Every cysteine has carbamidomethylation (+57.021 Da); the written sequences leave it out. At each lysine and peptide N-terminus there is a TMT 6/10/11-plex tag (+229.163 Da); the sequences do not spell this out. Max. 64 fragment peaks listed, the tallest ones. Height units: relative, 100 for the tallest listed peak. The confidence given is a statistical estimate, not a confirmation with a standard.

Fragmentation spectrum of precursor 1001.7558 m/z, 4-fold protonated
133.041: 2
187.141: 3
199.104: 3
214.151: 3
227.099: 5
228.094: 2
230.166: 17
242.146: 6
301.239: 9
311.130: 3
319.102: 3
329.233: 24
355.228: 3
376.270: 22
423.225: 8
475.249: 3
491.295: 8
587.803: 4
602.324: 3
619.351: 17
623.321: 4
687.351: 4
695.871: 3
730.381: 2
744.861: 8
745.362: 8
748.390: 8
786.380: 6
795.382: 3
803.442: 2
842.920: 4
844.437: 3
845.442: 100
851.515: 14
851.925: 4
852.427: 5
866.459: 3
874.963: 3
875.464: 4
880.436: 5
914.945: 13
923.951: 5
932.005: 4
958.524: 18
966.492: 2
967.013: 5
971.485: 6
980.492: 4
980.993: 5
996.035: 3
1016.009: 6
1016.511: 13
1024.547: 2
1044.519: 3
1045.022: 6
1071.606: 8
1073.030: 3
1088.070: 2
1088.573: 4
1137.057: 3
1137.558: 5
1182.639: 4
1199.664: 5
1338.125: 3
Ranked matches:
#1 VPLSRS[Phospho]PQAQDTLGSLAGGQTGCTIQLLPEQDK: 0.80
#2 VPLS[Phospho]RSPQAQDTLGSLAGGQTGCTIQLLPEQDK: 0.15
These differ only in where the modification sits.
Protein: Microtubule-associated protein 1A (Map1a, Q9QYR6)
Assigned peaks, taking the likeliest candidate: imm C(cam) at 133.041 | internal PE-CO at 199.104 | internal IQ-CO at 214.151 | internal PE at 227.099 | whole tag at 230.166 | internal IQ at 242.146 | a1 at 301.239 | internal TGC at 319.102 | b1 at 329.233 | internal IQL at 355.228 | y1 at 376.270 | y5(2+) at 423.225 | b6(2+) at 475.249 | y2 at 491.295 | b8(2+) at 587.803 | y3-NH3 at 602.324 | y3 at 619.351 | b9(2+) at 623.321 | b10(2+) at 687.351 | b11-H3PO4(2+) at 695.871 | y4-H2O at 730.381 | b11(2+) at 744.861 | b11(2+) iso1 at 745.362 | y4 at 748.390 | b12-H2O(2+) at 786.380 | b12(2+) at 795.382 | b13-H2O(2+) at 842.920 | y5 at 845.442 | b6-H3PO4 at 851.515 | b13(2+) at 851.925 | b13(2+) iso1 at 852.427 | b15-H3PO4(2+) at 874.963 | b15-H3PO4(2+) iso1 at 875.464 | b14(2+) at 880.436 | b15-H2O(2+) at 914.945 | b15(2+) at 923.951 | y6 at 958.524 | b16-H2O(2+) at 971.485 | b16(2+) at 980.492 | b16(2+) iso1 at 980.993 | b17(2+) at 1016.009 | b17(2+) iso1 at 1016.511 | b18(2+) at 1044.519 | b18(2+) iso1 at 1045.022 | y7 at 1071.606 | b19(2+) at 1073.030 | b20-H3PO4(2+) at 1088.070 | b20-H3PO4(2+) iso1 at 1088.573 | b20(2+) at 1137.057 | b20(2+) iso1 at 1137.558 | y8-NH3 at 1182.639 | y8 at 1199.664 | b24-NH3(2+) at 1338.125

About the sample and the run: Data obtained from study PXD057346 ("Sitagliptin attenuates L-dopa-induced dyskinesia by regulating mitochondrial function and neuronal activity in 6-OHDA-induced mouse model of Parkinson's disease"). The sample was prepared from Mus musculus. Sample conditions: run type: fraction series; material: striatum; mixed conditions: vehicle + L-dopa and sitagliptin + L-dopa; fraction: fraction 01. Peptides were produced with trypsin as the protease. How were the spectra acquired? On Orbitrap Exploris 240, using HCD.